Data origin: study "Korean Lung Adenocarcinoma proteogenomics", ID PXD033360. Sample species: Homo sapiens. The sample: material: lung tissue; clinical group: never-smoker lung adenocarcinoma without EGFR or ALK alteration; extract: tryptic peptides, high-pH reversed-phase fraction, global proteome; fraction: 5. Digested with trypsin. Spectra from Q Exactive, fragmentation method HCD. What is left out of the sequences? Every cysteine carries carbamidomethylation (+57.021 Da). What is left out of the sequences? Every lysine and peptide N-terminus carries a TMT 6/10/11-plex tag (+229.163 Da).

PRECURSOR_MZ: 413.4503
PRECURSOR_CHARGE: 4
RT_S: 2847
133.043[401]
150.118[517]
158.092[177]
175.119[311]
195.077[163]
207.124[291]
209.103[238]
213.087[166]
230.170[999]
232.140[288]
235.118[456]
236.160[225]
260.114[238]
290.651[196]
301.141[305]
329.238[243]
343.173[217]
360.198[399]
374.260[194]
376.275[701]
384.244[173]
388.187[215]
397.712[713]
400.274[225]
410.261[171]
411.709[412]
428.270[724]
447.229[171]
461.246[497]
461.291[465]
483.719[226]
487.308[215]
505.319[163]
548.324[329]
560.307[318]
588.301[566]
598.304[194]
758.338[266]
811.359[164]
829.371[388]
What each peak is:
| m/z | ion |
|---|---|
| 175.12 | y1 |
| 232.14 | y2 |
| 360.20 | y3 |
| 461.25 | y4 |
| 598.30 | y5 |
| 758.34 | y6 |
| 829.37 | y7 |
| 483.72 | y8^2 |
| 428.27 | b2 |
| 588.30 | b3 |
| 411.71 | b5^2 |
| 447.23 | b6^2 |
| 158.09 | y1-NH3 |
| 343.17 | y3-NH3 |
| 290.65 | y5-H2O^2 |
| 811.36 | y7-H2O |
| 410.26 | b2-H2O |
| 400.27 | a2 |
| 560.31 | a3 |
| 207.12 | internal PH-CO |
| 209.10 | internal HA |
| 235.12 | internal PH |
| 133.04 | Imm-C(cam) |
| 230.17 | whole tag |
Shortlist: {"PTCPHACHTQGR": "99%"}
Chemical formula: C64[13C]4H108N23[15N]O20S2; Monoisotopic mass: 1649.7718 Da; Share of listed intensity explained: 62%; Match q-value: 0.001; Source protein: Tenascin (TNC, P24821); Protein positions: 344-355; Organism: Homo sapiens; Order not fixed by the main ion series: P1-T2